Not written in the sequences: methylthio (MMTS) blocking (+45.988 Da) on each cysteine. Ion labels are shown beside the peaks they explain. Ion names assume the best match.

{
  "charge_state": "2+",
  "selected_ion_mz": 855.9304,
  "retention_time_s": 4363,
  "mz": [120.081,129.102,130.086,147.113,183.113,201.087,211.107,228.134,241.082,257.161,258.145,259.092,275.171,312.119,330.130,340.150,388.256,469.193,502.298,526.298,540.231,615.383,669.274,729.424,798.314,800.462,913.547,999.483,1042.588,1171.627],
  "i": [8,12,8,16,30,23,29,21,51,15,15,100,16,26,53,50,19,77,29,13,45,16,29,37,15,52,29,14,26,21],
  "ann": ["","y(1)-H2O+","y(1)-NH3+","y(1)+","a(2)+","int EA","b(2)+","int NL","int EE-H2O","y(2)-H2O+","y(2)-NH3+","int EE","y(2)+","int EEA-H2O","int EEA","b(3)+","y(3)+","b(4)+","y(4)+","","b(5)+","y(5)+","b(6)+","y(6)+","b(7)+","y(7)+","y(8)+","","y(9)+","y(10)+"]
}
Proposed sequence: (-17.03)-QVEEAEELANLNLQK
Estimated confidence: 99%
Mods: cyclisation to pyroglutamate on the N-terminus
Chemical formula: C73H119N19O28
Calculated monoisotopic mass: 1709.8472 Da
Mass error: -0.6 ppm
Explained intensity: 96%
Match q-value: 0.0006
Protein match: Myosin-4 (unc-54, P02566)
Species: Caenorhabditis elegans
Measured neutral mass: 1709.846 Da
Residues the ladder does not order: Q1-V2

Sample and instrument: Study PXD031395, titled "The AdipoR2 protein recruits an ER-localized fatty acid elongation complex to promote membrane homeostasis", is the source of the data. Species in the dataset: Caenorhabditis elegans and Homo sapiens. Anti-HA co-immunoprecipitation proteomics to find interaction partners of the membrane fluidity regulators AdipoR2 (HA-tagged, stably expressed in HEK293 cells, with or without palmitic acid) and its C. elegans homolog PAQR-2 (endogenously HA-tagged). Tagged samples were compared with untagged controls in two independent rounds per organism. Sample conditions: material: whole worms; extract: anti-HA immunoprecipitate; method: Q Exactive HF, HCD. For digestion, trypsin was used. Precursors were fragmented using HCD.